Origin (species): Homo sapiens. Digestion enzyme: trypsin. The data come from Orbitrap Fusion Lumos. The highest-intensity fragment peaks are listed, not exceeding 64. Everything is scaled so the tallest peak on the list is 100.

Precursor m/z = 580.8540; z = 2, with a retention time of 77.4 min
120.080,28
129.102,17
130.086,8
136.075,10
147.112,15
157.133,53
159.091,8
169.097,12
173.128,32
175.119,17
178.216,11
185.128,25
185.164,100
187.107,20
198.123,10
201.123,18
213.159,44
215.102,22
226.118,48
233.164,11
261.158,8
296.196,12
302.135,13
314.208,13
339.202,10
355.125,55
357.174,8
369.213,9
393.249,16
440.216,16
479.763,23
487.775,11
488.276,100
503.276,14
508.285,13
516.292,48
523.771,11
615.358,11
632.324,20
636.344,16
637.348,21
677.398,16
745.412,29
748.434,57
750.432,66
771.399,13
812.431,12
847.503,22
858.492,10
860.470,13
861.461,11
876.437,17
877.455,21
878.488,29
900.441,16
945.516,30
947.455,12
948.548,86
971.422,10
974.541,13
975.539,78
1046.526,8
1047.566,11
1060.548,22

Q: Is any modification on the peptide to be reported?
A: Modifications to report: none.

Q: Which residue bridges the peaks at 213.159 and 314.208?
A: The separation is 101.049, consistent with threonine (T) at residue mass 101.048.

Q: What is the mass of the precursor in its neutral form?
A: Subtract 1.00728 from the m/z and multiply the result by 2: 1159.693 Da.

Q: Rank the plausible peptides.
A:
1. IVTVANAVFVK - 0.99

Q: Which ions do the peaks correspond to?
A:
120.080	imm. F
129.102	y1-H2O
130.086	y1-NH3
147.112	y1
185.164	a2
213.159	b2
296.196	b3-H2O
314.208	b3
339.202	y6++
393.249	y3
677.398	y6
748.434	y7
847.503	y8
948.548	y9

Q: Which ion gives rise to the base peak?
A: The peak at m/z 185.164 is assigned to a2, which represents the first 2 residues (IV), charge 1+, minus CO.

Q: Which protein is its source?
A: Glia-derived nexin (SERPINE2, P07093), residues 107 to 117.